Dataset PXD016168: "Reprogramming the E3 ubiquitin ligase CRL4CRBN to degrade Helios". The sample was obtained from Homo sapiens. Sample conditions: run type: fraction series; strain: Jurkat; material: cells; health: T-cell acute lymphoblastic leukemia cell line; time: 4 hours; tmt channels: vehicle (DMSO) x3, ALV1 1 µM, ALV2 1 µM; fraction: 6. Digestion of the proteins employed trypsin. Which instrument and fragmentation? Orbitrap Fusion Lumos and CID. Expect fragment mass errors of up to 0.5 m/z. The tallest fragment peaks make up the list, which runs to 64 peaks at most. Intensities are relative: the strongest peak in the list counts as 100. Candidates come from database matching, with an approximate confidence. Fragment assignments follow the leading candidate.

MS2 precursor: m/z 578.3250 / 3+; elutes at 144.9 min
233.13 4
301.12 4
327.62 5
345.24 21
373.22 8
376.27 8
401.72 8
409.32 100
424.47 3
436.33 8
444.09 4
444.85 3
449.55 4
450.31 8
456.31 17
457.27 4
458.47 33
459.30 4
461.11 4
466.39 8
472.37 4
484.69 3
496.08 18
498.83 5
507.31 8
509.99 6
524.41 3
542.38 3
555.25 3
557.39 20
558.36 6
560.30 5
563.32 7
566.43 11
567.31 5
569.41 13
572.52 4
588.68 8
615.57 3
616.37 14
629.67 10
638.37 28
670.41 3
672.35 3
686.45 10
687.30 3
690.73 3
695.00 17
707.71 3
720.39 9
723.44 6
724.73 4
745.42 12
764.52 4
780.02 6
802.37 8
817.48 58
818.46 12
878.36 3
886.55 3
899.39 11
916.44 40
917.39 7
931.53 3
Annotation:
  409.32 y7++
  817.48 y7+
  916.44 b6+
  458.47 y4+ or b6++
  638.37 b9++
  345.24 y3+
  557.39 y5+
  695.00 b10++
  456.31 b2+
  616.37 b3+
  818.46 y7+ M+1
  745.42 b4+
  720.39 y6+
  588.68 b8++
  373.22 b4++
  507.31 b7++
  802.37 b5+
  466.39 y8++
  917.39 b6+ M+1
  780.02 b12++
  723.44 b11++
  558.36 y5+ M+1
  457.27 b2+ M+1
  931.53 y8+
ID: [TMT6plex]-LIC[Carbamidomethyl]EGNPYVLGIR
Confidence: 0.99
Elemental formula: C75[13C]4H130N19[15N]O21S
Calculated monoisotopic mass: 1731.9545 Da
Error: -0.7 ppm
Cleavages seen: 11 of 12
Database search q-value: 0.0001